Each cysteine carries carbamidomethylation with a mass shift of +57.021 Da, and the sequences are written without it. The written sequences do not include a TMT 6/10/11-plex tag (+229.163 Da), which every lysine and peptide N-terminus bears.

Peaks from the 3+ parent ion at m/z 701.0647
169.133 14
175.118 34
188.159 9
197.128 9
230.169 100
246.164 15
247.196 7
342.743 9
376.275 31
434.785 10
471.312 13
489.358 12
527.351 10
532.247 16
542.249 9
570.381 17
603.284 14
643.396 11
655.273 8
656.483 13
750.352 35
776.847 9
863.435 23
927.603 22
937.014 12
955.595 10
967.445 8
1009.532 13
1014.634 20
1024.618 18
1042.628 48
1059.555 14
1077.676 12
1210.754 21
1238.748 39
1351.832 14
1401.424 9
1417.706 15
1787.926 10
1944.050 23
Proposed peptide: PKPSSSPVIFAGGQDR
P(correct): 99%
Mods: only the fixed ones | Molecular formula: C88[13C]8H155N23[15N]2O27 | Calculated monoisotopic mass: 2100.1733 Da | Mass error: -0.5 ppm | Explained intensity: 68% | Backbone bonds with an ion: 9 of 15 | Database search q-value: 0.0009 | Species: Mus musculus | Precursor neutral mass: 2100.172 Da | Residues the ladder does not order: P1-K2, P3-S4, P7-V8, G12-D15
Peaks accounted for: internal PV-CO (169.133), y1 (175.118), internal PV (197.128), whole tag (230.169), b2^2 (342.743), b4^2 (434.785), y5 (532.247), y6 (603.284), a2 (656.483), y7 (750.352), y8 (863.435), a5 (927.603), b5 (955.595), a6 (1014.634), b6-H2O (1024.618), b6 (1042.628), y10 (1059.555), a8 (1210.754), b8 (1238.748), b9 (1351.832), y14 (1417.706)

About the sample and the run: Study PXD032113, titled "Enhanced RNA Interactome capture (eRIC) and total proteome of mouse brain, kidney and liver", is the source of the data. The sample is from Mus musculus. Ex vivo enhanced RNA interactome capture (eRIC) was used to define the RNA-bound proteomes of mouse brain, kidney and liver, comparing UV-crosslinked organ cryosections with non-crosslinked controls and with the total proteome input. Sample details: strain: C57BL/6J; genotype: wild type. Proteins were subjected to digestion with trypsin. The experiment used Orbitrap Fusion Lumos as its mass spectrometer.